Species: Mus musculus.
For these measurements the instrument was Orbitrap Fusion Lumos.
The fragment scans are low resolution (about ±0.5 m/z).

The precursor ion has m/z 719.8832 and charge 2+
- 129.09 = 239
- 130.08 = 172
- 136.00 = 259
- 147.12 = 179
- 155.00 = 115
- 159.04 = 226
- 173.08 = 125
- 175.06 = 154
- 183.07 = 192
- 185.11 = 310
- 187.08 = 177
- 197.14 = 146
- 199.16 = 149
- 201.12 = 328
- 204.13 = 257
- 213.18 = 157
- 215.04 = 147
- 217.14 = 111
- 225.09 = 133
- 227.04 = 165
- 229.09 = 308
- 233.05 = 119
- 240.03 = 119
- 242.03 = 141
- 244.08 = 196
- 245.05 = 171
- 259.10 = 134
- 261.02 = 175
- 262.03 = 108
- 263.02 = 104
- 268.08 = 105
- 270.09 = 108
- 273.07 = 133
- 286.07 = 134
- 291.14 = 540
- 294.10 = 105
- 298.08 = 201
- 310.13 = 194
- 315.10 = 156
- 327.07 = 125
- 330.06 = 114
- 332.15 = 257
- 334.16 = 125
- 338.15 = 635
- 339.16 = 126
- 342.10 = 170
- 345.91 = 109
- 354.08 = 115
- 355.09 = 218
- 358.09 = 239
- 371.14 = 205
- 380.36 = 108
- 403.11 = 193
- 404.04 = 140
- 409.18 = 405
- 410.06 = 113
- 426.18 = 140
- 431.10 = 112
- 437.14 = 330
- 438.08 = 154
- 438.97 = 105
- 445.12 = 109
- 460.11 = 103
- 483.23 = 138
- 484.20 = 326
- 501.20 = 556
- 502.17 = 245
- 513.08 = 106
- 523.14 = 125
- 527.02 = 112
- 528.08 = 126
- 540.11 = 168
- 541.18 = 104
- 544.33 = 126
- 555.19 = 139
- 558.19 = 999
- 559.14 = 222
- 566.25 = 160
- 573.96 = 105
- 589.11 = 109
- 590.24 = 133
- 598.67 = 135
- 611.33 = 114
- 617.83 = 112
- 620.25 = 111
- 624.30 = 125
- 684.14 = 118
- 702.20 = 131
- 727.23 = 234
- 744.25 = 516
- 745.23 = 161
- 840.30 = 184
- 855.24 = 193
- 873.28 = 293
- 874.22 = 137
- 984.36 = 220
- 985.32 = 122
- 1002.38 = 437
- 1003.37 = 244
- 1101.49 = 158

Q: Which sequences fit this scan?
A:
1. (-17.03)-QLLVEEWGPLSGK (confidence 0.99)

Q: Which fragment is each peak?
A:
y1: 147.12
y2: 204.13
y3: 291.14
y5: 501.20
y6: 558.19
y7: 744.25
y8: 873.28
y9: 1002.38
y10: 1101.49
b2: 225.09
b3: 338.15
b4: 437.14
b5: 566.25
y3-H2O: 273.07
y5-H2O: 483.23
y5-NH3: 484.20
y7-NH3: 727.23
y9-H2O: 984.36
a3: 310.13
a4: 409.18
imm. W: 159.04
y5 isotope: 502.17
y6 isotope: 559.14
y7 isotope: 745.23
y8 isotope: 874.22
y9 isotope: 1003.37

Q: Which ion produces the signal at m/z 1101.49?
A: The ion observed at m/z 1101.49 is y10. It represents the last 10 residues (VEEWGPLSGK), charge 1+.

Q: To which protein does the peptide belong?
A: F-box only protein 50 (Nccrp1, G3X9C2), residues 62 to 74.

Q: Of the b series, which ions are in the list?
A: b2, b3, b4 and b5.